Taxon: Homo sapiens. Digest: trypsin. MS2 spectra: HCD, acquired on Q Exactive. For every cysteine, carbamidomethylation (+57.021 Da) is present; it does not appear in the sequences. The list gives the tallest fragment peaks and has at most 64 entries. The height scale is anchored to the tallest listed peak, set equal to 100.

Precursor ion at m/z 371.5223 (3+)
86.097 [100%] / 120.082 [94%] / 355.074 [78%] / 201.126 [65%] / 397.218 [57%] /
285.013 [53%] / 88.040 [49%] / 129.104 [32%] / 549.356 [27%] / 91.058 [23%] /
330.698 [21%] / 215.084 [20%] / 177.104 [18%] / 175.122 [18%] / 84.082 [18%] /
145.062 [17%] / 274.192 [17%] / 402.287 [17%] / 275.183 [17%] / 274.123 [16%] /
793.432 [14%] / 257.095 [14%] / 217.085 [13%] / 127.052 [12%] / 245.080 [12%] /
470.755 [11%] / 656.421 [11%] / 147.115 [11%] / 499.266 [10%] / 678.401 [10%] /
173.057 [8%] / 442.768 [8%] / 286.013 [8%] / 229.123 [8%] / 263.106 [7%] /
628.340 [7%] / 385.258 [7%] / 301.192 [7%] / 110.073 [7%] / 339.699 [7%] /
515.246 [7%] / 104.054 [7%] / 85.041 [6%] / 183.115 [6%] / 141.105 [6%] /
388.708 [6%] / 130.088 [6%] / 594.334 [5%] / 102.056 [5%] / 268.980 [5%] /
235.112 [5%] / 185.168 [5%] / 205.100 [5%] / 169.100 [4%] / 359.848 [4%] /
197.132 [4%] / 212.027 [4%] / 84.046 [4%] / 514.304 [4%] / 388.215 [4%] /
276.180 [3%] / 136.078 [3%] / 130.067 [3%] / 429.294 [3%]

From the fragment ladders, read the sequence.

Taking the precursor at m/z 371.5223 with its charge of 3+, we get a neutral mass of 1111.545 Da.

Take water plus a proton (19.018) as the start and read the y series from the C-terminus:
y1 175.122: +156.104 = R
y2 274.192: +99.070 = V
y3 402.287: +128.095 = K
y4 549.356: +147.069 = F
y5 678.401: +129.045 = E
y6 793.432: +115.031 = D
From the last y ion up to MH+: 319.12 = unidentified residues

Partial sequence: [319.12 Da]DEFKVR.

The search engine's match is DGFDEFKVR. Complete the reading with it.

Gap 319.12 -> DGF (319.117)
Its calculated mass is 1111.530 Da, and the precursor gives 1111.545.

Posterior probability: 0.99
Annotated peaks: 175.122 (y1 +R); 274.192 (y2 +V); 402.287 (y3 +K); 549.356 (y4 +F); 275.183 (y4^2); 678.401 (y5 +E); 339.699 (y5^2); 793.432 (y6 +D); 397.218 (y6^2); 470.755 (y7^2 +F); 499.266 (y8^2 +G); 173.057 (b2 +DG); 385.258 (y3-NH3); 330.698 (y5-H2O^2); 388.215 (y6-H2O^2); 388.708 (y6-NH3^2); 88.040 (a1); 145.062 (a2); 84.046 (immonium E-H2O); 84.082 (immonium K-NH3); 102.056 (immonium E); 120.082 (immonium F)